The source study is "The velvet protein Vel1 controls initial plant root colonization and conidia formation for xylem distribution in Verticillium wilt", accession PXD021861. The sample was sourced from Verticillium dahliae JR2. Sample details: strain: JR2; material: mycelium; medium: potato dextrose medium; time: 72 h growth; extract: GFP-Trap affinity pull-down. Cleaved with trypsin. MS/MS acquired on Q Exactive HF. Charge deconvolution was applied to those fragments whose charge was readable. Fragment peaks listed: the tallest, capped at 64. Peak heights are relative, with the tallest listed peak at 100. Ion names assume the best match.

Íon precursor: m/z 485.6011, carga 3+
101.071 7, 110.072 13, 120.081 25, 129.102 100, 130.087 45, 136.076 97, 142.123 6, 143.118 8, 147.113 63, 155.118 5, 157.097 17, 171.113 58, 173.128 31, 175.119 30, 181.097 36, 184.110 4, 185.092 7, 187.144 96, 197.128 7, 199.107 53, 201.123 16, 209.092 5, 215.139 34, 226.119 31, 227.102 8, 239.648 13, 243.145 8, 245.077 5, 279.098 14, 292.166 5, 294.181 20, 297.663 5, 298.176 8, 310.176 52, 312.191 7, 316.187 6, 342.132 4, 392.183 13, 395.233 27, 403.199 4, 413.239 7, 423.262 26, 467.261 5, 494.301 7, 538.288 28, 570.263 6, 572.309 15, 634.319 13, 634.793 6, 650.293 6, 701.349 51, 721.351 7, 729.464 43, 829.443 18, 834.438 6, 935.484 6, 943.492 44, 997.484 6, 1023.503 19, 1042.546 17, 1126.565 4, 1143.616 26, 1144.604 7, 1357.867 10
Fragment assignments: 147.113 = y1 +K, 310.176 = y2 +Y, 423.262 = y3 +L, 538.288 = y4 +D, 701.349 = y5 +Y, 829.443 = y6 +K, 943.492 = y7 +N, 1042.546 = y8 +V, 1143.616 = y9 +T, 572.309 = y9++, 199.107 = b2 +PT, 312.191 = b3 +I, 413.239 = b4 +T, 129.102 = y1-H2O, 130.087 = y1-NH3, 292.166 = y2-H2O, 1126.565 = y9-NH3, 181.097 = b2-H2O, 294.181 = b3-H2O, 395.233 = b4-H2O, 494.301 = b5-H2O, 171.113 = a2, 173.128 = TV-CO internal, 187.144 = TI-CO internal, 197.128 = TI-H2O internal, 201.123 = TV internal, 215.139 = TI internal, 243.145 = NK internal, 279.098 = YD internal, 298.176 = TIT-H2O internal, 316.187 = TIT internal, 392.183 = YDL internal, 136.076 = imm(Y)
Best hit: PTITVNKYDLYK
Certainty: firm
Molecular formula: C68H107N15O20
Calculated monoisotopic mass: 1453.7817 Da
Cleavages seen: 10 of 11
From protein: Phenylalanine--tRNA ligase beta subunit (BJF96_g4545, A0A2J8E414)
Protein positions: 2-13
Species: Verticillium dahliae
Measured neutral mass: 1453.781 Da